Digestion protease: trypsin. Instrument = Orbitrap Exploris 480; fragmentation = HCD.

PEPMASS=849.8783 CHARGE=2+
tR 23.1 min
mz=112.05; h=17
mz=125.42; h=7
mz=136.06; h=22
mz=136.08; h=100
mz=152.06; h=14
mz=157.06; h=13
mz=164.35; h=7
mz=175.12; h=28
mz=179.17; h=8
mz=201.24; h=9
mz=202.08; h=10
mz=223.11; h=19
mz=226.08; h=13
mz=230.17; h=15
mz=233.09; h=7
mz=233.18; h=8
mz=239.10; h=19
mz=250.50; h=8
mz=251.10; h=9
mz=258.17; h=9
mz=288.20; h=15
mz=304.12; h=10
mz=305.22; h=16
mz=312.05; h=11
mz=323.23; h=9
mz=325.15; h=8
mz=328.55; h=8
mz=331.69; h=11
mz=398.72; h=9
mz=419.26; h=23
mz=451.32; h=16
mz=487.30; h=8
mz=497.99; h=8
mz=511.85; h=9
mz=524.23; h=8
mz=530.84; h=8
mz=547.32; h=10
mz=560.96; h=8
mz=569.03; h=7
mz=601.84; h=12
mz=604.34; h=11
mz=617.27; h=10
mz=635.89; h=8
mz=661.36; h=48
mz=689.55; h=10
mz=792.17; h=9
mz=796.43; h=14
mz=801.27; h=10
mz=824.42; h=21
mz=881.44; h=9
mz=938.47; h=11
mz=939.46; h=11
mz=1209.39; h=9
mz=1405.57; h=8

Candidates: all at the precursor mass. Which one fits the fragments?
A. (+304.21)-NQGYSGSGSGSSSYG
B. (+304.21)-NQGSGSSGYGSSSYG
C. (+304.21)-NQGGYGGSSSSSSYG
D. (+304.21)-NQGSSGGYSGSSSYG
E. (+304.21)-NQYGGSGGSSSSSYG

Option C, (+304.21)-NQGGYGGSSSSSSYG. Matching the b and y ions to the spectrum gives 4 for A, 4 for B, 8 for C, 4 for D and 4 for E.

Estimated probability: 0.99
Ions assigned: {"239.10": "y2", "419.26": "b1", "547.32": "b2", "604.34": "b3", "661.36": "b4", "824.42": "b5", "881.44": "b6", "938.47": "b7", "796.43": "a5", "202.08": "internal GGS", "136.08": "imm. Y", "305.22": "tag ion"}